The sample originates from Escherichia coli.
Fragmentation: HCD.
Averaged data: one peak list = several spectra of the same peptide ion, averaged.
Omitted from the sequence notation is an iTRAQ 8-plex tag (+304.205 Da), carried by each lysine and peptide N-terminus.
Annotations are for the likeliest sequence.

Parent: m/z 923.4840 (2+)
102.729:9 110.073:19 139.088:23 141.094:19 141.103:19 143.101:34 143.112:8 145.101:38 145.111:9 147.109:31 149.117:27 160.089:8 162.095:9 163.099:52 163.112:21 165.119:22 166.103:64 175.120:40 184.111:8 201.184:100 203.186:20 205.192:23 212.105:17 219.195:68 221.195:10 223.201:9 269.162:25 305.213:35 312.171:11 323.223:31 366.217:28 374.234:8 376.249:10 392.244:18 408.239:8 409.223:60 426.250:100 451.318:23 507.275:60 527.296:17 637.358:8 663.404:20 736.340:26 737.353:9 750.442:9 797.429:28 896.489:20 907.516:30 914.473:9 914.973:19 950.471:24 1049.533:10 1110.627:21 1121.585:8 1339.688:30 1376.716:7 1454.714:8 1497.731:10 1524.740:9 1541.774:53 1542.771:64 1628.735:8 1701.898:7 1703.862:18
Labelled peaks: {"175.12": "y1", "305.21": "tag ion", "312.17": "y3-17", "392.24": "b1", "408.24": "y4-18", "409.22": "y4-17", "426.25": "y4", "507.28": "b2", "527.30": "y5", "736.34": "b4", "737.35": "b4+i", "797.43": "y8", "896.49": "y9", "914.47": "precursor-18(2+)", "914.97": "precursor-17(2+)", "950.47": "b6", "1049.53": "b7", "1110.63": "y11", "1339.69": "y13", "1454.71": "y14"}
Proposed sequence: SDNDTIVAQATPPGR
Posterior probability: 99%
Could also be: none close
Calculated mass: 1844.9535 Da; Matched intensity: 35%; Backbone bonds with an ion: 8 of 14; From protein: tRNA modification GTPase MnmE (mnmE, P25522); Location: 2-16; Organism: Escherichia coli